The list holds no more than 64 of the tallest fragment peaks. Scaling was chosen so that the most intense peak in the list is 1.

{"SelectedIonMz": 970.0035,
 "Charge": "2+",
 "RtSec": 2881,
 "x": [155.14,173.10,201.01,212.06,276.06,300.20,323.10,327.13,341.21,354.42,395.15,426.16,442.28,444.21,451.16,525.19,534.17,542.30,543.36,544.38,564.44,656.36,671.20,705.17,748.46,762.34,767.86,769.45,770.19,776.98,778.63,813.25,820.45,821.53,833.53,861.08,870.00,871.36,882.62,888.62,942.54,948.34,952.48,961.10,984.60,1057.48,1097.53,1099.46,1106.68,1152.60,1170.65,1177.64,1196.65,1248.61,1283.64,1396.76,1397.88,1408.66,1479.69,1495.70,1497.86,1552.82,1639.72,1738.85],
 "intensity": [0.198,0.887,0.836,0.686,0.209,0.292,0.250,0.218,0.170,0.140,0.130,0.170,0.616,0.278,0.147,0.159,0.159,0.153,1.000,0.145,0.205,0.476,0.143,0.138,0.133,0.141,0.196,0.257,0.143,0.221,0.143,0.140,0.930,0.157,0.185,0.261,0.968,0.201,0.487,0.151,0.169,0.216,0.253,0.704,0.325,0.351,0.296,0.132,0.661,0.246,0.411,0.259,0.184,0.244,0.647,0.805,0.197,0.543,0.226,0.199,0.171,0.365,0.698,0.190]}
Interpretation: TVVSGSC(cam)AAHSLLITTEGK(+8) (99%)
Elemental formula: C75[13C]6H139N21[15N]2O29S; Mass error: -2.4 ppm; Cleavages seen: 16 of 18; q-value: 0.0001; Source protein: Protein RCC2 (RCC2, Q9P258); Position in protein: 152-170; Precursor neutral mass: 1937.992 Da; Stretches of unproven order: T1-V2, H10-S11
Ion assignments: 155.14: y1; 173.10: a2; 201.01: b2; 212.06: y2; 300.20: b3; 323.10: y3-H2O; 341.21: y3; 426.16: b5-H2O; 442.28: y4; 444.21: b5; 525.19: y5-H2O; 543.36: y5; 544.38: y5 13C; 656.36: y6; 705.17: y13++; 748.46: y14++; 762.34: b8; 767.86: y15-H2O++; 769.45: y7; 776.98: y15++; 820.45: y16++; 833.53: b9; 861.08: y17-H2O++; 870.00: y17++; 882.62: y8; 952.48: b10-H2O; 961.10: p-H2O++; 1057.48: b11; 1106.68: y10; 1152.60: b12-H2O; 1170.65: b12; 1177.64: y11; 1248.61: y12; 1283.64: b13; 1396.76: b14; 1397.88: b14 13C; 1408.66: y13; 1479.69: b15-H2O; 1495.70: y14; 1497.86: b15; 1552.82: y15; 1639.72: y16; 1738.85: y17

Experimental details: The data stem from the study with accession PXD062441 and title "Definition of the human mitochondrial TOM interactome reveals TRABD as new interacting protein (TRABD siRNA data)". Origin (species): Homo sapiens. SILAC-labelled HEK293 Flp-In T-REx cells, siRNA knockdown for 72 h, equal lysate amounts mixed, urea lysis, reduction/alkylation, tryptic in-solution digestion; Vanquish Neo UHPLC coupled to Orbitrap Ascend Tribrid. Sample conditions: strain: HEK293 Flp-In T-REx; material: whole cell lysate; medium: SILAC DMEM high glucose with 10% dialyzed FBS; time: 72 h after siRNA transfection; silac mix: TRABD siRNA versus non-targeting siRNA. Digestion protease: trypsin. Recorded with HCD fragmentation (instrument: Orbitrap Ascend). Expect fragment mass errors of up to 0.5 m/z.